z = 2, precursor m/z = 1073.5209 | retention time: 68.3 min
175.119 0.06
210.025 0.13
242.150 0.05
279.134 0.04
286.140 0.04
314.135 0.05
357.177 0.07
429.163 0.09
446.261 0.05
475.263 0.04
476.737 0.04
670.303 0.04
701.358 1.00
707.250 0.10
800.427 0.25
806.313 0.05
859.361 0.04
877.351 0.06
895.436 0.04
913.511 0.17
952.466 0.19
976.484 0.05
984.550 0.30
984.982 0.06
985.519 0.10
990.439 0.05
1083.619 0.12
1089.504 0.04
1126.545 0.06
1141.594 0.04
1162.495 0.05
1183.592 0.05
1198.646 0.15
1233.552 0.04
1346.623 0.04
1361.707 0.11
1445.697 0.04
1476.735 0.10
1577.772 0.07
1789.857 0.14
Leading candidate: AGLDPDTDYDVALVPESNVR
Match confidence: 99%
Molecular formula: C92H144N24O35
Calculated monoisotopic mass: 2145.0226 Da
Precursor mass error: +2.2 ppm
Matched intensity: 73%
Protein: von Willebrand factor A domain-containing protein 1 (VWA1, Q6PCB0)
Location: 271-290
Species: Homo sapiens
Precursor neutral mass: 2145.027 Da
Stretches of unproven order: A1-L3, P5-D6, P15-E16, S17-V19
Fragment ions:
701.358 y6
984.550 y9
800.427 y7
913.511 y8
1198.646 y11
1789.857 y16
1083.619 y10
1361.707 y12
1476.735 y13
707.250 int PDTDYD
429.163 int DPDT
357.177 b4
1577.772 y14
175.119 y1
242.150 b3
1162.495 b11
314.135 int PDT
475.263 y4
1346.623 b13
895.436 y16++
286.140 int GLD
670.303 b7

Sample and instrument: Species: Homo sapiens. Sample details: material: lung tissue; clinical group: lung adenocarcinoma tumor; method: nanoLC-MS/MS, Q Exactive Plus, data-dependent, label-free. Fragmentation: HCD.